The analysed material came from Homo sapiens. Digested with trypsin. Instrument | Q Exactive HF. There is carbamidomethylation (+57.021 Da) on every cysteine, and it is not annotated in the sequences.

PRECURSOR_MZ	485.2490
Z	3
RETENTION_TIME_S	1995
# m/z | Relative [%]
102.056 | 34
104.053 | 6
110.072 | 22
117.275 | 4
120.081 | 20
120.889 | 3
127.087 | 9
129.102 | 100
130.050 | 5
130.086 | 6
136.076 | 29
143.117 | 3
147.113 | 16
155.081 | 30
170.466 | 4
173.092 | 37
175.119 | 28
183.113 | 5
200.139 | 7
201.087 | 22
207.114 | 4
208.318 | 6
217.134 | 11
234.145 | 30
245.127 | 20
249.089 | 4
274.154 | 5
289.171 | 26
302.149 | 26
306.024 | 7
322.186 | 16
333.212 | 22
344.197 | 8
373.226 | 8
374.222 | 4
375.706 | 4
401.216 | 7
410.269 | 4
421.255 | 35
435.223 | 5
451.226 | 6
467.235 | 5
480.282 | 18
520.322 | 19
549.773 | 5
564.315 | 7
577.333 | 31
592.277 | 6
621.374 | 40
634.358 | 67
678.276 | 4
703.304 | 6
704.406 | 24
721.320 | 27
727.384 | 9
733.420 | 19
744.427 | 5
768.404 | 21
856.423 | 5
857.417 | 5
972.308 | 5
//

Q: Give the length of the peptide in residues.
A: Residue count: 14.

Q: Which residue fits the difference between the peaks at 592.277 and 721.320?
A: Gap 129.043: glutamate (E), residue mass 129.043.

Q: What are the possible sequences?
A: AKMSSSEVGPFVSK
Confidence: near certain, 99%
Next best: none

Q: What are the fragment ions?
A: 102.056 is E immonium, 104.053 is M immonium, 120.081 is F immonium, 129.102 is y1-H2O, 130.086 is y1-NH3, 147.113 is y1, 183.113 is b2-NH3, 200.139 is b2, 234.145 is y2, 289.171 is y5^2+, 302.149 is int(GPF), 333.212 is y3, 344.197 is int(PFV), 401.216 is int(VGPF), 480.282 is y4, 577.333 is y5, 592.277 is b6, 634.358 is y6, 703.304 is b7-H2O, 721.320 is b7, 733.420 is y7